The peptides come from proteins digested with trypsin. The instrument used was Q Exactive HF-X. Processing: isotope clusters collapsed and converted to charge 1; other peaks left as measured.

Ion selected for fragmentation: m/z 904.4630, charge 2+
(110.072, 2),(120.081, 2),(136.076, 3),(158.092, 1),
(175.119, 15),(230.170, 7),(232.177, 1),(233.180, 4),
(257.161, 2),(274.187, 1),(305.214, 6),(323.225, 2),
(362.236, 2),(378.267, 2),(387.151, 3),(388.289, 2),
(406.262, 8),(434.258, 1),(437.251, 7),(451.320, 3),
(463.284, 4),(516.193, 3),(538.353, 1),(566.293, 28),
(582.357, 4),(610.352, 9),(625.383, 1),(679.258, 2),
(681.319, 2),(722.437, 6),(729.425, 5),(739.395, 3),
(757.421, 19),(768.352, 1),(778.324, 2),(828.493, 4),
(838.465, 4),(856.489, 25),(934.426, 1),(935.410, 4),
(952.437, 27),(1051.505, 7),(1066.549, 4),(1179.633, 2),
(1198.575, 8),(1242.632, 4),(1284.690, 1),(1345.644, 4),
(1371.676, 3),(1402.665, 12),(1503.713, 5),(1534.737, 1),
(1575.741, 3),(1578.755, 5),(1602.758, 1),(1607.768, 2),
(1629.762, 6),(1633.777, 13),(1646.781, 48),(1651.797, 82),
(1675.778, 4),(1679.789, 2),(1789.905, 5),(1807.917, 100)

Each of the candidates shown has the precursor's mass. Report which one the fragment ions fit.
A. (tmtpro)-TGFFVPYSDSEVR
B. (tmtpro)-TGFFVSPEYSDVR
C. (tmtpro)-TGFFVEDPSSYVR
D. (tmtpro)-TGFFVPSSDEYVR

Candidate D, (tmtpro)-TGFFVPSSDEYVR. The matched b and y ions number 14 for A, 15 for B, 16 for C and 19 for D.

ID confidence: very high, 99%
Peak labels:
precursor	1807.92
y(4)	566.29
y(8)	952.44
b(5)	856.49
b(4)	757.42
y(1)	175.12
y(12)	1402.67
b(3)	610.35
y(10)	1198.58
b(1)	406.26
y(3)	437.25
y(9)	1051.51
cleaved tag	305.21
a(4)	729.43
a(5)	828.49
y(8)-17	935.41
b(9)	1242.63
a(3)	582.36
y(11)	1345.64
b(2)	463.28
internal-PSSDE	516.19
internal-PSSD	387.15
b(10)	1371.68
Imm-Y	136.08
a(1)	378.27
internal-PSSDEY	679.26
y(2)-17	257.16
y(5)	681.32
Imm-F	120.08
y(1)-17	158.09
y(2)	274.19
b(11)	1534.74
y(6)	768.35
y(8)-18	934.43